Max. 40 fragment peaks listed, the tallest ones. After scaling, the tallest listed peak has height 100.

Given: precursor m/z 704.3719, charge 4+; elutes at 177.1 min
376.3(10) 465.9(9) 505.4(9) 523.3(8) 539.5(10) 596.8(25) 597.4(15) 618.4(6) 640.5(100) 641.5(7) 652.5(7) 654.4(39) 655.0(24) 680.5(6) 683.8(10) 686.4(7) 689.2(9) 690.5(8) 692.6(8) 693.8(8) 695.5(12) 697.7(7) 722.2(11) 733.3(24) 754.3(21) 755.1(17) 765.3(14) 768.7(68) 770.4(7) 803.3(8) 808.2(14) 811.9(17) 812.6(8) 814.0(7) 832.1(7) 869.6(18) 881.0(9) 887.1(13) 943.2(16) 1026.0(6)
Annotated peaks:
376.3: y3-NH3
465.9: b7^2+ or y10^3+
539.5: b8^2+ or b3-NH3
596.8: b9^2+ or y8^2+
640.5: y9^2+
652.5: b5-H2O
654.4: b10^2+
722.2: b16^3+
754.3: y11^2+
768.7: b12^2+
808.2: b18^3+
811.9: y12^2+ or b13^2+
869.6: y13^2+
881.0: b20^3+
943.2: y14^2+
Peptide: [TMT6plex]-RGIGGIFFDDLDSPSK[TMT6plex]EEAFR
Match confidence: secure
PTMs: a TMT 6/10/11-plex tag on the N-terminus and a TMT 6/10/11-plex tag on K16 | Chemical formula: C121[13C]8H198N30[15N]2O38 | Error: -6.0 ppm | Protein match: Oxygen-dependent coproporphyrinogen-III oxidase, mitochondrial (Cpox, Q3B7D0) | Location: 321-341 | Neutral mass: 2813.458 Da | Order not shown by the fragments: R1-F7, L11-D12, S13-K16, A19-F20

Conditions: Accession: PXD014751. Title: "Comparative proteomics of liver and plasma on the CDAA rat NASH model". Species sampled: Rattus norvegicus. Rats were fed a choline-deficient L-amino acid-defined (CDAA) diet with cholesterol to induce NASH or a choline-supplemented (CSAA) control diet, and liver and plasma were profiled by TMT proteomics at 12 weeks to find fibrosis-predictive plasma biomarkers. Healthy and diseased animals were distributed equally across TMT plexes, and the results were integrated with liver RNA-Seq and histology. The sample: strain: Han Wistar (RjHan:WI); time: 12 weeks on diet; diet: CDAA and CSAA animals mixed in one TMT plex. Cleavage enzyme: trypsin. For these measurements the instrument was Orbitrap Fusion Lumos and fragmentation was done by CID. The fragment scans are low resolution (about ±0.5 m/z).